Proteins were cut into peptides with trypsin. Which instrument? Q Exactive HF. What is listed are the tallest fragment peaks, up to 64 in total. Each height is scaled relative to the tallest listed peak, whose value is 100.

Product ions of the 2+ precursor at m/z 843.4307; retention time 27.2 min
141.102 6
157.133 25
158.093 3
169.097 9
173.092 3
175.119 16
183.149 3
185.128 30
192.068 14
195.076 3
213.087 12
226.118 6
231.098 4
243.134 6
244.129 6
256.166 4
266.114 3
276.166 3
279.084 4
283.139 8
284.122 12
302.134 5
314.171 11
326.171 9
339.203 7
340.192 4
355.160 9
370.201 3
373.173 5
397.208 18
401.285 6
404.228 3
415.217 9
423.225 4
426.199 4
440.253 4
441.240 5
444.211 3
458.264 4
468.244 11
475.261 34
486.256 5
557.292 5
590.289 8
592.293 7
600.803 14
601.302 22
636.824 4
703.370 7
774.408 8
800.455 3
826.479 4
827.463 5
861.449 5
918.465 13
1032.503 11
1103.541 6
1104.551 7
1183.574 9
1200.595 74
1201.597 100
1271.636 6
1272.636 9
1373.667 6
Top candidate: ALETAPANGSALDAQTR, 0.90
Mods: none
Precursor mass error: +5.2 ppm
Explained intensity: 76%
Order not shown by the fragments: A1-L2
Peak labels:
141.102 6 internal AP-CO
157.133 25 a2
158.093 3 y1-NH3
169.097 9 internal AP
173.092 3 internal TA
175.119 16 y1
183.149 3 ?
185.128 30 b2
192.068 14 ?
195.076 3 ?
213.087 12 internal ET-H2O
226.118 6 ?
231.098 4 internal ET
243.134 6 internal LE
244.129 6 ?
256.166 4 ?
266.114 3 ?
276.166 3 y2
279.084 4 ?
283.139 8 internal PAN
284.122 12 internal ETA-H2O
302.134 5 internal ETA
314.171 11 b3
326.171 9 ?
339.203 7 ?
340.192 4 ?
355.160 9 ?
370.201 3 ?
373.173 5 ?
397.208 18 b4-H2O
401.285 6 ?
404.228 3 y3
415.217 9 b4
423.225 4 ?
426.199 4 ?
440.253 4 ?
441.240 5 ?
444.211 3 ?
458.264 4 ?
468.244 11 b5-H2O
475.261 34 y4
486.256 5 b5
557.292 5 ?
590.289 8 y5
592.293 7 y12-NH3^2+
600.803 14 y12^2+
601.302 22 ?
636.824 4 ?
703.370 7 y6
774.408 8 y7
800.455 3 ?
826.479 4 ?
827.463 5 ?
861.449 5 y8
918.465 13 y9
1032.503 11 y10
1103.541 6 y11
1104.551 7 y11 iso1
1183.574 9 y12-NH3
1200.595 74 y12
1201.597 100 y12 iso1
1271.636 6 y13
1272.636 9 y13 iso1
1373.667 6 ?